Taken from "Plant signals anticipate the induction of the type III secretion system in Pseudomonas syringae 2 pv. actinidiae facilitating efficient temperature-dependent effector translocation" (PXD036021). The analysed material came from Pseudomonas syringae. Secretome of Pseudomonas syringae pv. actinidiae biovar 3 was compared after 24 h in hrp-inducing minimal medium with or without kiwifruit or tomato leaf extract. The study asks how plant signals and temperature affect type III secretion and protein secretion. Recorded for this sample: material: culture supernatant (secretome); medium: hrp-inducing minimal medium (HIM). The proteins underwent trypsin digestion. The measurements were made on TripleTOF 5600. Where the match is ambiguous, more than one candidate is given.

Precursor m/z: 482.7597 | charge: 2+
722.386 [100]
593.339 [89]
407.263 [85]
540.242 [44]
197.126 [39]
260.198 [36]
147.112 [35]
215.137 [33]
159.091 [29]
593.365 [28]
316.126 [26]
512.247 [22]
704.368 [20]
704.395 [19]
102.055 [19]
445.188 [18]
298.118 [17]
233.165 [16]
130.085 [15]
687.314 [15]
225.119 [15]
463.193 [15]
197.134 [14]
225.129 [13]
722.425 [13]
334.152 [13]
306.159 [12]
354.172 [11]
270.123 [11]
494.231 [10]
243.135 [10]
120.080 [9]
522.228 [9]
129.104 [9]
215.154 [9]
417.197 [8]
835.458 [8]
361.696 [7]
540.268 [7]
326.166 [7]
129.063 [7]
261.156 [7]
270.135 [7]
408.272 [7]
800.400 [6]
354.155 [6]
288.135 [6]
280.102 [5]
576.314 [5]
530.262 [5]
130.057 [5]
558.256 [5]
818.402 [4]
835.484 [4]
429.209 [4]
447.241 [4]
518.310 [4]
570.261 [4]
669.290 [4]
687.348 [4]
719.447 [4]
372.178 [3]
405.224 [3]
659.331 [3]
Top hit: ELEWFIK (high)
Calculated monoisotopic mass: 963.5066 Da | Matched intensity: 69% | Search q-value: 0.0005 | Neutral mass: 963.505 Da | Stretches of unproven order: none
Peak assignments:
  102.055 a1
  120.080 imm. F
  130.085 y1-NH3
  147.112 y1
  159.091 imm. W
  215.137 a2
  225.119 b2-H2O
  243.135 b2
  260.198 y2
  288.135 internal-EW-CO
  298.118 internal-EW-H2O
  306.159 internal-WF-CO
  316.126 internal-EW
  334.152 internal-WF
  354.172 b3-H2O
  361.696 y5(2+)
  372.178 b3
  407.263 y3
  445.188 internal-EWF-H2O
  447.241 internal-WFI
  463.193 internal-EWF
  530.262 a4
  540.242 b4-H2O
  558.256 b4
  576.314 y4-NH3
  593.339 y4
  687.314 b5-H2O
  704.368 y5-H2O
  722.386 y5
  800.400 b6-H2O
  818.402 b6
  835.484 y6